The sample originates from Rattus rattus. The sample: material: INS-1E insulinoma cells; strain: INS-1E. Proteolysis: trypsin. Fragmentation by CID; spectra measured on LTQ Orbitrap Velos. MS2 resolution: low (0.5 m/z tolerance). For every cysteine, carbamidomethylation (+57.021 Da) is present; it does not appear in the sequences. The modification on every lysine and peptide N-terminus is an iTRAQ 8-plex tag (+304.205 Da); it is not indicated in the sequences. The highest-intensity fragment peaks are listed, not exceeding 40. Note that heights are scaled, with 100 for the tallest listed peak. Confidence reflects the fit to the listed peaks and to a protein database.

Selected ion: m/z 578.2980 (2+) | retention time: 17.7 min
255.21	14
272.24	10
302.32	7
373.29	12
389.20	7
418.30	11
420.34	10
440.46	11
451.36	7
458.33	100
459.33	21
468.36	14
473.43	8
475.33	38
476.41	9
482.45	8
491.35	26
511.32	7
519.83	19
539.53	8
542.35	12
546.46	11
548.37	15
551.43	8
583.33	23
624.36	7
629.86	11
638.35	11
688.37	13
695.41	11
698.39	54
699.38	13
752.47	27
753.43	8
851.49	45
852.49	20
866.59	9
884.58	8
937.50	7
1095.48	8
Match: YDDSVPR - high, 95%
Modifications: only the fixed ones | Chemical formula: C43[13C]7H78N13[15N]O17 | Calculated mass: 1154.5875 Da | Precursor mass error: -5.2 ppm | Explained intensity: 42% | Bond coverage: 4 of 6 | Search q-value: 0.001 | Source protein: Integrin subunit alpha 6 (Itga6, A0ABK0LL92) | Stretches of unproven order: S4-V5, P6-R7
Identified fragments: y2-NH3 = 255.21; y2 = 272.24; a1 or y4-H2O = 440.46; y4 = 458.33; y4 isotope = 459.33; b1 = 468.36; b2 = 583.33; y6 = 688.37; b3 = 698.39; b3 isotope = 699.38; b5 = 884.58